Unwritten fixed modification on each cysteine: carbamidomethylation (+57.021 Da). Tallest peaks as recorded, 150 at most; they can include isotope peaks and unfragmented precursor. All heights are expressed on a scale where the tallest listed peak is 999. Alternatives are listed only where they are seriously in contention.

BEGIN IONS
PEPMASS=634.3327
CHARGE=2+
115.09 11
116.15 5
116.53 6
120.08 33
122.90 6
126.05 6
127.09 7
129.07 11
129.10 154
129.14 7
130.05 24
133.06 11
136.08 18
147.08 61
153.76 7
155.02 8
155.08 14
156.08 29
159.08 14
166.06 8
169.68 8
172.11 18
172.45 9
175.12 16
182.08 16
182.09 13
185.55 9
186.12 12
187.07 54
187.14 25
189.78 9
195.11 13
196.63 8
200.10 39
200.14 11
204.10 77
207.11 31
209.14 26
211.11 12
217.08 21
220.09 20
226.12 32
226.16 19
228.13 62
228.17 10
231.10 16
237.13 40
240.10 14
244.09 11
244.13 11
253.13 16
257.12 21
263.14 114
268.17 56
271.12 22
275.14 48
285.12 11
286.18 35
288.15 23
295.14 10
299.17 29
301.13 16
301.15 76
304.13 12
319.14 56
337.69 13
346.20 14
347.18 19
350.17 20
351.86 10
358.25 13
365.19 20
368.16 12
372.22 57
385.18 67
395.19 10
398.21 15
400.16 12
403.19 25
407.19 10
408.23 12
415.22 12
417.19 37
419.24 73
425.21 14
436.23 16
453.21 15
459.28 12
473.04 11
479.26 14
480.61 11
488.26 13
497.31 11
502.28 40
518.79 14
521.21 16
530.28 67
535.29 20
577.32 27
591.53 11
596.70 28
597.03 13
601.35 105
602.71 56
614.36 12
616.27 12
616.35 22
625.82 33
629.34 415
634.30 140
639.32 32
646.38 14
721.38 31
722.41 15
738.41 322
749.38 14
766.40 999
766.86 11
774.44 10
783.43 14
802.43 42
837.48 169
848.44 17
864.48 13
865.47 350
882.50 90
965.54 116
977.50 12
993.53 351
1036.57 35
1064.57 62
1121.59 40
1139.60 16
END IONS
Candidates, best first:
1) MREIVHVQAGQ | 99%
PTMs: none
Molecular formula: C53H90N18O16S
Theoretical neutral mass: 1266.6503 Da
Mass error: +0.4 ppm
Bond coverage: 9 of 10
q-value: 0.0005
Neutral mass: 1266.651 Da
Residues the ladder does not order: M1-R2
Ions assigned: 129.07 is y1-H2O+; 130.05 is y1-NH3+; 147.08 is y1+; 172.11 is internal QA-CO; 187.07 is y2-NH3+; 200.10 is internal QA; 200.14 is internal VQ-CO; 204.10 is y2+; 209.14 is internal VH-CO; 228.13 is internal VQ; 237.13 is internal VH; 257.12 is y3-H2O+; 271.12 is b2-NH3+; 275.14 is y3+; 288.15 is b2+; 299.17 is internal VQA; 365.19 is internal HVQ; 385.18 is y4-H2O+; 400.16 is b3-NH3+; 403.19 is y4+; 417.19 is b3+; 436.23 is internal HVQA; 479.26 is internal EIVH; 488.26 is b8-H2O++; 502.28 is a4+; 530.28 is b4+; 601.35 is a5+; 625.82 is p-NH3++; 629.34 is b5+; 639.32 is y6+; 738.41 is a6+; 749.38 is b6-NH3+; 766.40 is b6+; 837.48 is a7+; 848.44 is b7-NH3+; 865.47 is b7+; 965.54 is a8+; 993.53 is b8+; 1036.57 is a9+; 1064.57 is b9+; 1121.59 is b10+

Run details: Sample source (organism): Caenorhabditis elegans. Sample details: strain: syp-4::ha(ie29); gfp::cosa-1(meIs8); genotype: HA-tagged SYP-4, GFP-tagged COSA-1; material: meiotic nuclei from germline; time: young adult (48 hours after L1); medium: peptone-enriched nematode growth medium with E. coli OP50; treatment: bait: anti-HA antibody (SYP-4::HA); extract: anti-HA immunoprecipitation, in-gel digestion. The proteins had been digested by chymotrypsin.